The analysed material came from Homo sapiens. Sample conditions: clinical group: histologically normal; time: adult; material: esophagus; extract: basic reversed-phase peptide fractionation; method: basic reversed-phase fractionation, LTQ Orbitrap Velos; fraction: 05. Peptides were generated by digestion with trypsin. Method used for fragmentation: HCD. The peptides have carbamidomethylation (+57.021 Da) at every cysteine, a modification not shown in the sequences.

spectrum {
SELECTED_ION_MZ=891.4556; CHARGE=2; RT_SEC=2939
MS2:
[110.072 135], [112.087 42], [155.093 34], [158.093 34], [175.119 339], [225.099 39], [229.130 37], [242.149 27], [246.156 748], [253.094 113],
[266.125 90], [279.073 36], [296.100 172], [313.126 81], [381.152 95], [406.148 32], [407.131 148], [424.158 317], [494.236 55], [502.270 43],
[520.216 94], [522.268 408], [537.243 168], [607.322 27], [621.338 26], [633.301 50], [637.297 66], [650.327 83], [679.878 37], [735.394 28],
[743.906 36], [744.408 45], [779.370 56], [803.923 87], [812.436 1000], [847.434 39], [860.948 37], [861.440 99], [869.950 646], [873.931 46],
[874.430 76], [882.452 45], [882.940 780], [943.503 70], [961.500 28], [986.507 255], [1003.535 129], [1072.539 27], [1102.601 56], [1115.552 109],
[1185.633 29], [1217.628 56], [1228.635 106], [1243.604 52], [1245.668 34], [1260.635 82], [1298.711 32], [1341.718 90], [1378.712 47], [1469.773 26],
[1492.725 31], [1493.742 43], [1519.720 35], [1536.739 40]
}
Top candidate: (+43.01)-DHQLLEPIRDFEAR (99%)
Modifications: carbamylation on the N-terminus
Formula: C77H120N24O25
Monoisotopic mass: 1780.8856 Da
Error: +6.2 ppm
Cleavages seen: 10 of 13
Protein match: Tripartite motif-containing protein 29 (TRIM29, Q14134)
Position in protein: 210-223
Precursor neutral mass: 1780.897 Da
Identified fragments:
  812.436 y(13)²⁺
  882.940 precursor-NH3²⁺
  246.156 y(2)
  522.268 y(4)
  175.119 y(1)
  424.158 b(3)
  986.507 y(8)-NH3
  296.100 b(2)
  537.243 b(4)
  407.131 b(3)-NH3
  110.072 imm(H)
  1003.535 y(8)
  1115.552 y(9)-NH3
  1228.635 y(10)-NH3
  520.216 b(4)-NH3
  266.125 int(HQ)
  1341.718 y(11)-NH3
  803.923 y(13)-NH3²⁺
  650.327 b(5)
  1260.635 b(10)
  637.297 y(5)
  779.370 b(6)
  1243.604 b(10)-NH3
  633.301 b(5)-NH3
  882.452 precursor-H2O²⁺
  744.408 y(12)²⁺+i
  502.270 y(8)²⁺
  112.087 imm(R-NH3)
  1536.739 b(12)
  679.878 y(11)²⁺
  229.130 y(2)-NH3
  743.906 y(12)²⁺
  1519.720 b(12)-NH3
  1245.668 y(10)
  158.093 y(1)-NH3
  406.148 b(3)-H2O
  735.394 y(12)-NH3²⁺
  242.149 int(QL)
  1469.773 y(12)-NH3